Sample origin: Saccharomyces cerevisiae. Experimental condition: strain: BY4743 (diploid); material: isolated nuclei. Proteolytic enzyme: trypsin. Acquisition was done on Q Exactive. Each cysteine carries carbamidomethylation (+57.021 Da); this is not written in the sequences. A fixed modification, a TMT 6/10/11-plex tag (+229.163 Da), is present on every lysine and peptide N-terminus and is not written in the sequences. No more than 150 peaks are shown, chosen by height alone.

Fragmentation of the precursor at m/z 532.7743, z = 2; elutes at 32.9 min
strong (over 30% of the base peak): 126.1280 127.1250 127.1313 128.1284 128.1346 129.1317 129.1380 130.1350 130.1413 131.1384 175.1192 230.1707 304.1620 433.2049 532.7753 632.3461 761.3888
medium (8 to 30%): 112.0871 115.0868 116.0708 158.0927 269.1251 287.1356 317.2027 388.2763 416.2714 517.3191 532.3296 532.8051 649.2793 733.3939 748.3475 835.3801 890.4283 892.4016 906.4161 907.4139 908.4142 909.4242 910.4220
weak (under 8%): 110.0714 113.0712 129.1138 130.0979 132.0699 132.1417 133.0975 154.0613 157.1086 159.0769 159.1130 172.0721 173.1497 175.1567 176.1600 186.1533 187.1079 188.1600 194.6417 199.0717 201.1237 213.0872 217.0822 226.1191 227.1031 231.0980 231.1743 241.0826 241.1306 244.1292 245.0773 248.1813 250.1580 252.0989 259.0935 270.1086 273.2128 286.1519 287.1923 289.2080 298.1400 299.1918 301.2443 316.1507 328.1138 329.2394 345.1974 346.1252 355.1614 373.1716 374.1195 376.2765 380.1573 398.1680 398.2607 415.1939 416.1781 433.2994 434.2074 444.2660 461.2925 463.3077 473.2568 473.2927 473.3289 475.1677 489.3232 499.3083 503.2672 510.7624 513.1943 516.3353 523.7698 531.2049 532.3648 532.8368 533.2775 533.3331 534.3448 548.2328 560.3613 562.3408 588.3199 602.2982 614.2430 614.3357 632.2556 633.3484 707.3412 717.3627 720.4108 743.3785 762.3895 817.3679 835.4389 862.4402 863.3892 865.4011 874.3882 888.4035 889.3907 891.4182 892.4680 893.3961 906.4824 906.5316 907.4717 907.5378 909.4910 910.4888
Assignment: SVTDEER (confidence 98%)
Theoretical neutral mass: 1063.5349 Da | Precursor mass error: -0.8 ppm | Matched intensity: 78% | Bond coverage: 6 of 6 | Measured neutral mass: 1063.534 Da | Residues whose order the peaks leave open: none
Peak labels: {"112.0871": "R-NH3 immonium", "126.1280": "tag reporter", "127.1250": "tag reporter", "127.1313": "tag reporter", "128.1284": "tag reporter", "128.1346": "tag reporter", "129.1138": "R immonium", "129.1317": "tag reporter", "129.1380": "tag reporter", "130.1350": "tag reporter", "130.1413": "tag reporter", "131.1384": "tag reporter", "132.1417": "tag reporter iso1", "157.1086": "y1-H2O+", "158.0927": "y1-NH3+", "175.1192": "y1+", "199.0717": "internal-TD-H2O", "201.1237": "internal-VT", "217.0822": "internal-TD", "230.1707": "intact tag", "231.0980": "internal-EE-CO", "231.1743": "intact tag iso1", "241.0826": "internal-EE-H2O", "245.0773": "internal-DE", "259.0935": "internal-EE", "286.1519": "y2-H2O+", "287.1356": "y2-NH3+", "289.2080": "a1+", "298.1400": "internal-VTD-H2O", "304.1620": "y2+", "316.1507": "internal-VTD", "317.2027": "b1+", "328.1138": "internal-TDE-H2O", "346.1252": "internal-TDE", "374.1195": "internal-DEE", "388.2763": "a2+", "398.2607": "b2-H2O+", "415.1939": "y3-H2O+", "416.1781": "y3-NH3+", "416.2714": "b2+", "433.2049": "y3+", "434.2074": "y3+ iso1", "475.1677": "internal-TDEE", "489.3232": "a3+", "499.3083": "b3-H2O+", "517.3191": "b3+", "523.7698": "p-H2O++", "532.7753": "p++", "533.2775": "p++ iso1", "548.2328": "y4+", "614.3357": "b4-H2O+", "632.2556": "y5-NH3+", "632.3461": "b4+", "633.3484": "b4+ iso1", "649.2793": "y5+", "733.3939": "a5+", "743.3785": "b5-H2O+", "748.3475": "y6+", "761.3888": "b5+", "762.3895": "b5+ iso1", "862.4402": "a6+", "890.4283": "b6+"}